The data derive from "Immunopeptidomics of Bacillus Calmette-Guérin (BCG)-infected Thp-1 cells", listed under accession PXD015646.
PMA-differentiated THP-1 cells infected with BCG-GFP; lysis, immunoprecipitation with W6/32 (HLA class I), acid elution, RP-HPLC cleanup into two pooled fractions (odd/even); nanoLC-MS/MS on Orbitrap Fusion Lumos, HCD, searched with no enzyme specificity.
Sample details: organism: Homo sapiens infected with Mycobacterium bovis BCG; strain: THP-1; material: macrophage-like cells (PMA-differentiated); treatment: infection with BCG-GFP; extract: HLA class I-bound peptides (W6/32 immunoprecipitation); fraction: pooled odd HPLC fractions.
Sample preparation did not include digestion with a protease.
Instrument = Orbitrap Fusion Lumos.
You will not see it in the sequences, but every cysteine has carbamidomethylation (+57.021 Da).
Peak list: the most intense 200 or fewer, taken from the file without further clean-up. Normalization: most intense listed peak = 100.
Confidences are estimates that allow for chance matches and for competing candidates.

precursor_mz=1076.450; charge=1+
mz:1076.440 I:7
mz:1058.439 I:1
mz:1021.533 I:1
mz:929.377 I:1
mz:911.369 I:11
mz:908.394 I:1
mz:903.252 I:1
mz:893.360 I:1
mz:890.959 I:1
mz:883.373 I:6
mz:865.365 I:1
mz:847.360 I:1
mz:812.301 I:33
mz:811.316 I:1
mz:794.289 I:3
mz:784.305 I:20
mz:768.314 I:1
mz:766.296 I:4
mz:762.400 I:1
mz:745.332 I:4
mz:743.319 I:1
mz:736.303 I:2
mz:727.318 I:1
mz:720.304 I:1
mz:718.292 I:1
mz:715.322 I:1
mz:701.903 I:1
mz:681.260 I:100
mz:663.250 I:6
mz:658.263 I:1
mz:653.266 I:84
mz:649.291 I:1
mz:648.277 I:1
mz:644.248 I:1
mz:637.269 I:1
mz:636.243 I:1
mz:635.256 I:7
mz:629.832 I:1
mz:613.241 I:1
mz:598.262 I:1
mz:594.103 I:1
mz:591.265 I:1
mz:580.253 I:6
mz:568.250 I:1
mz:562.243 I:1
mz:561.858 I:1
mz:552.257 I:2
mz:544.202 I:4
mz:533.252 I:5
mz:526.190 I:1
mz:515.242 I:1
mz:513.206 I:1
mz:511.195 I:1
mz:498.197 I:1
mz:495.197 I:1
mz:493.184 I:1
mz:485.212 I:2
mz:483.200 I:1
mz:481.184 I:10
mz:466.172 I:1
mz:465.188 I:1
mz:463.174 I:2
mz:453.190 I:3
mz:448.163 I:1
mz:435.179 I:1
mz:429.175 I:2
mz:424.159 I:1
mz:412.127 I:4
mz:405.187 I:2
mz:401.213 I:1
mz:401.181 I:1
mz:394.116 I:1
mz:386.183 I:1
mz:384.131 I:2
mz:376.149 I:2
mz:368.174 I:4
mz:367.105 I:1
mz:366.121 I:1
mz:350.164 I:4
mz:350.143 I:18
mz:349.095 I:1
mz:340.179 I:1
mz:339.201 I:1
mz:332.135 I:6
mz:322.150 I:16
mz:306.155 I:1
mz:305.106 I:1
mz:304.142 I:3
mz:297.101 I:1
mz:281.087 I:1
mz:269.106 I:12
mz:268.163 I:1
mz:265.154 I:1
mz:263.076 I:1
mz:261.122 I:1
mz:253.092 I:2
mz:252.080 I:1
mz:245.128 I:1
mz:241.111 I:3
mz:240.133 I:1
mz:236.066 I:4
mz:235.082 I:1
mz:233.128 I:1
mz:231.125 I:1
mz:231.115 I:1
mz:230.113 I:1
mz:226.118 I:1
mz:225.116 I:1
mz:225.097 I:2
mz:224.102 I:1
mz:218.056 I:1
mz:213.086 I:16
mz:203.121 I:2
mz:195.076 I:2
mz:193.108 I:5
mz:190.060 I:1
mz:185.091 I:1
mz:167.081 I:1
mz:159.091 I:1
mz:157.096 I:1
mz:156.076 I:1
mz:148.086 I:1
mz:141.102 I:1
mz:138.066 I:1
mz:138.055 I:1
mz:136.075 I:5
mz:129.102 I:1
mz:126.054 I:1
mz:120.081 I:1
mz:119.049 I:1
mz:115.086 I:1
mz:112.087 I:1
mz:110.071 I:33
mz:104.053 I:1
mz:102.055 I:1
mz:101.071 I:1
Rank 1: [Gln->pyro-Glu]-QGYPDHMVF (99%)
Modified residues: cyclisation to pyroglutamate on the N-terminus | Calculated mass: 1075.4433 Da | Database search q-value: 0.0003 | Source protein: Unconventional myosin-XVIIIa (MYO18A, Q92614) | Order not shown by the fragments: Q1-G2
Marked peaks: 265.154 -> y(2); 533.252 -> y(4); 648.277 -> y(5); 745.332 -> y(6); 908.394 -> y(7); 429.175 -> b(4); 544.202 -> b(5); 681.260 -> b(6); 812.301 -> b(7); 911.369 -> b(8); 515.242 -> y(4)-18; 727.318 -> y(6)-18; 526.190 -> b(5)-18; 663.250 -> b(6)-18; 794.289 -> b(7)-18; 893.360 -> b(8)-18; 401.181 -> a(4); 653.266 -> a(6); 784.305 -> a(7); 883.373 -> a(8); 1058.439 -> precursor-18; 1076.440 -> precursor; 185.091 -> int(PD-28); 203.121 -> int(MV-28); 213.086 -> int(PD); 225.097 -> int(DH-28); 231.115 -> int(MV); 233.128 -> int(YP-28); 241.111 -> int(HM-28); 253.092 -> int(DH); 261.122 -> int(YP); 269.106 -> int(HM); 350.143 -> int(PDH); 368.174 -> int(HMV); 376.149 -> int(YPD); 384.131 -> int(DHM); 481.184 -> int(PDHM); 483.200 -> int(DHMV); 513.206 -> int(YPDH); 580.253 -> int(PDHMV); 101.071 -> immonium Q; 104.053 -> immonium M; 110.071 -> immonium H; 120.081 -> immonium F; 136.075 -> immonium Y